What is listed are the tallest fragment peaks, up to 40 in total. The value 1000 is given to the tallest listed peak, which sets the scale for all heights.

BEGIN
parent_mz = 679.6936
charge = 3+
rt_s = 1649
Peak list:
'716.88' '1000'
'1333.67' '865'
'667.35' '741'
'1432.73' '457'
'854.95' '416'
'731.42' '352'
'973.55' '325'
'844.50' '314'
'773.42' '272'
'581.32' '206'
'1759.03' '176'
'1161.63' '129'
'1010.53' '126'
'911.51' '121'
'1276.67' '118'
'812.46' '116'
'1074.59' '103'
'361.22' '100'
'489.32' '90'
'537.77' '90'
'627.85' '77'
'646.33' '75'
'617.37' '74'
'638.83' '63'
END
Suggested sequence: GASIYIVGDSTEINQKVSR (prob. 0.99)
Modified residues: none | Calculated mass: 2036.0538 Da | Precursor error: +2.5 ppm | Backbone bonds with an ion: 13 of 18 | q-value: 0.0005 | Residues the ladder does not order: G1-I4, V17-R19
Annotated peaks: 361.22: y3, 489.32: y4, 581.32: y10++, 617.37: y5, 638.83: y11++, 667.35: y12++, 716.88: y13++, 731.42: y6, 773.42: y14++, 844.50: y7, 854.95: y15++, 973.55: y8, 1074.59: y9, 1161.63: y10, 1276.67: y11, 1333.67: y12, 1432.73: y13

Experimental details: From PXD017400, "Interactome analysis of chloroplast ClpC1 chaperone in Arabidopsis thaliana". Material from Arabidopsis thaliana was analysed. The sample: material: rosette leaf, StrepTactin affinity eluate. Cleavage enzyme: trypsin. The experiment used Q Exactive as its mass spectrometer.